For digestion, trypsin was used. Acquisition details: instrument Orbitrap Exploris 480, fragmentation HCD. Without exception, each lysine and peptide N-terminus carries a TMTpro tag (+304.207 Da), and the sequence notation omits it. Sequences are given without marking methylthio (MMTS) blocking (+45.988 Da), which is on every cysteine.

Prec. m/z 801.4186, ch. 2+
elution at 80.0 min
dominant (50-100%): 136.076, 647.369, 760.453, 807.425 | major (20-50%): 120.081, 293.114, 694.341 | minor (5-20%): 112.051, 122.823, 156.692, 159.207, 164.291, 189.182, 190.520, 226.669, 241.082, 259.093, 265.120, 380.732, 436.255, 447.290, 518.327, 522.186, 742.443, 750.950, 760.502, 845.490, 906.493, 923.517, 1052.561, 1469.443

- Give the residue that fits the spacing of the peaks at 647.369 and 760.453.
  The separation is 113.084, consistent with leucine or isoleucine (L/I) at residue mass 113.084.

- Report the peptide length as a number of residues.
  12 residues long.

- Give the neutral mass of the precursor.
  First m/z − 1.00728, then × 2: 1600.823 Da.

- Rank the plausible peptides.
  {"AAAEIYEEFLAA": "99%"}

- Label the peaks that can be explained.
  immonium F at 120.081; immonium Y at 136.076; int(EE-H2O) at 241.082; int(EE) at 259.093; int(YE-CO) at 265.120; int(YE) at 293.114; b2 at 447.290; b3 at 518.327; b4 at 647.369; b5-H2O at 742.443; b5 at 760.453; b6 at 923.517; b7 at 1052.561

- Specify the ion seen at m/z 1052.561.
  The ion b7 gives the peak at m/z 1052.561; it corresponds to the first 7 residues (AAAEIYE), charge 1+.

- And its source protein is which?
  U2 snRNP-associated SURP motif-containing protein (U2SURP, O15042), residues 112 to 123.

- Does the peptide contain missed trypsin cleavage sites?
  Missed cleavages: none.

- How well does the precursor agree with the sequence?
  The calculated value is m/z 801.4227, and the resulting error is -5.2 ppm.